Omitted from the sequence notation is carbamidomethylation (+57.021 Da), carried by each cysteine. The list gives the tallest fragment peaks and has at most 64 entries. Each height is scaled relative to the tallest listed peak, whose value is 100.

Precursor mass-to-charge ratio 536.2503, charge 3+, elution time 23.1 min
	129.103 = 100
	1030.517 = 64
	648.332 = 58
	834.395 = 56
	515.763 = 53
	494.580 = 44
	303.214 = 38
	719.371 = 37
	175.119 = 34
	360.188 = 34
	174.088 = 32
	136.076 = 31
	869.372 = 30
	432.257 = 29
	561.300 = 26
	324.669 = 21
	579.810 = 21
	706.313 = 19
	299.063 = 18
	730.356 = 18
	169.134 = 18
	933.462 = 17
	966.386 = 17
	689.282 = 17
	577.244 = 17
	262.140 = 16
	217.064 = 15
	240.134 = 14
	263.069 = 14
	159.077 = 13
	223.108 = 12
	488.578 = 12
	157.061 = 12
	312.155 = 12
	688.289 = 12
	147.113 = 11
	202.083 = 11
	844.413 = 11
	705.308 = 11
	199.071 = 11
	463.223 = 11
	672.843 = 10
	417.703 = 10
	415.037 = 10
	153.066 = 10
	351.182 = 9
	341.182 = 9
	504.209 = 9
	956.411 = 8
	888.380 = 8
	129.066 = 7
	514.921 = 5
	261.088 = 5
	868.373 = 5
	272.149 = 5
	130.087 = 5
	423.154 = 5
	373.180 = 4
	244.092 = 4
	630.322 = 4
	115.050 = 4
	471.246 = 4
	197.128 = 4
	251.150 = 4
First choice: M[Oxidation]DGEKPVDASEEKR
P(correct): 99%
Other contenders: none found
Modified residues: oxidation on M1
Chemical formula: C64H107N19O27S
Calculated monoisotopic mass: 1605.7305 Da
Share of listed intensity explained: 53%
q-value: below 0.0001
Taxon: Mus musculus
Precursor neutral mass: 1605.729 Da
Order taken from the database: G3-E4
Assignments:
y1+: 175.12
y2+: 303.21
y3+: 432.26
y4+: 561.30
y5+: 648.33
y5++: 324.67
y6+: 719.37
y6++: 360.19
y7+: 834.40
y7++: 417.70
y8+: 933.46
y9+: 1030.52
y9++: 515.76
y10++: 579.81
y12++: 672.84
y13++: 730.36
b2+: 263.07
b8+: 888.38
y4-H2O++: 272.15
y5-H2O+: 630.32
y6-H2O++: 351.18
b2-CH4SO+: 199.07
precursor-CH4SO+++: 514.92
int. AS: 159.08
int. PV-CO: 169.13
int. PV: 197.13
int. PVD: 312.16

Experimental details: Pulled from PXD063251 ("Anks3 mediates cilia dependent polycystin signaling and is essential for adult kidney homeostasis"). Species sampled: Mus musculus. Sample conditions: strain: Pkd1 flox/flox; Pax8rtTA; TetOCre; material: primary kidney cell culture; extract: anti-Anks3 immunoprecipitate, 75 kDa gel band. Digestion: trypsin. Measurements were performed with Q Exactive Plus as the instrument.